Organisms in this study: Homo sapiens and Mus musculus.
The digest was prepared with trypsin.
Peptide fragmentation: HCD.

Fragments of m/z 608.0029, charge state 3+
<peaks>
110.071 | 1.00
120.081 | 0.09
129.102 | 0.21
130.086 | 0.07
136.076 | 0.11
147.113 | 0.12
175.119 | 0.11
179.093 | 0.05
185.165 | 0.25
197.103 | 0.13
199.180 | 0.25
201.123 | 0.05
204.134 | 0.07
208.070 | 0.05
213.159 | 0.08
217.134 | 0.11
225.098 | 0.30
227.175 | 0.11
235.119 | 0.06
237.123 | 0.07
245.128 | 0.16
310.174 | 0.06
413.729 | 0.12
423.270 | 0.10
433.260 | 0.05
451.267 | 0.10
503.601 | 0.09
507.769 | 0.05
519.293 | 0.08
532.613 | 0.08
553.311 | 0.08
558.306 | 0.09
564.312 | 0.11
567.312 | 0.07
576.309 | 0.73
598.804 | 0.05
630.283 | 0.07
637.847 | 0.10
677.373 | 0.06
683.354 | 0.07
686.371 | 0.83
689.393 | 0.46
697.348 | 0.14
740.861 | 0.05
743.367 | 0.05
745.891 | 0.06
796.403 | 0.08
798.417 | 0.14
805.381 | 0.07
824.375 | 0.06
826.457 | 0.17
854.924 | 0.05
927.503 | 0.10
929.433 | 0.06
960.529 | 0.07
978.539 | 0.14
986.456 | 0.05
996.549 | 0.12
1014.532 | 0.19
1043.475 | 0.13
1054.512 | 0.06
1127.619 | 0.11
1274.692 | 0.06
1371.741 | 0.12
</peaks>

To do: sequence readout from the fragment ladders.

With m/z 608.0029 and charge 3+, the precursor has a neutral mass of 1820.987 Da.

In the y series, reading runs from the C-terminus and begins at water plus a proton (19.018):
y1 175.119: +156.101 = R
y 519.293: +344.174 = a gap, not read here
y 576.309: +57.016 = G
y 689.393: +113.084 = L/I
y 826.457: +137.064 = H
y 927.503: +101.046 = T
y 1014.532: +87.029 = S
y 1127.619: +113.087 = L/I
y 1274.692: +147.073 = F
y 1371.741: +97.049 = P
Beyond the last y ion, up to the whole peptide (MH+): 450.25 = a gap, not read here

Series: b; read from: N-terminus; start: a proton (1.007):
b2 227.175: +226.168 = perhaps L/I + L/I
b4 451.267: +224.092 = a gap that could be H + S
b 996.549: +545.282 = a gap, not read here

So far the sequence reads [226.168 Da][224.092 Da]PFLSTHLG[344.174 Da]R, with masses in place of the unread parts. Leu and Ile weigh the same, so both are written L.

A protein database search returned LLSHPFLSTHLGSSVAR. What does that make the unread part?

The gap of 226.168 is LL, calculated 226.168.
The gap of 224.092 is SH, calculated 224.091.
The gap of 344.174 is SSVA, calculated 344.170.
Its calculated mass is 1820.990 Da, and the precursor gives 1820.987.

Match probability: 99%
Peaks accounted for:
- y1, 175.119
- y5, 519.293
- y6, 576.309
- y7, 689.393
- y8, 826.457
- y8^2, 413.729
- y9, 927.503
- y10, 1014.532
- y10^2, 507.769
- y11, 1127.619
- y11^2, 564.312
- y12, 1274.692
- y12^2, 637.847
- y13, 1371.741
- y13^2, 686.371
- y14^3, 503.601
- y15^2, 798.417
- y15^3, 532.613
- b2, 227.175
- b4, 451.267
- b9, 996.549
- b10^2, 567.312
- y6-18, 558.306
- y14-18^2, 745.891
- b4-18, 433.260
- b4-18^2, 217.134
- b6-18, 677.373
- b9-18, 978.539
- a2, 199.180
- a4, 423.270
- SH-28 internal, 197.103
- LS internal, 201.123
- SH internal, 225.098
- HP internal, 235.119
- PF internal, 245.128
- PFLSTH internal, 683.354
- H immonium, 110.071
- F immonium, 120.081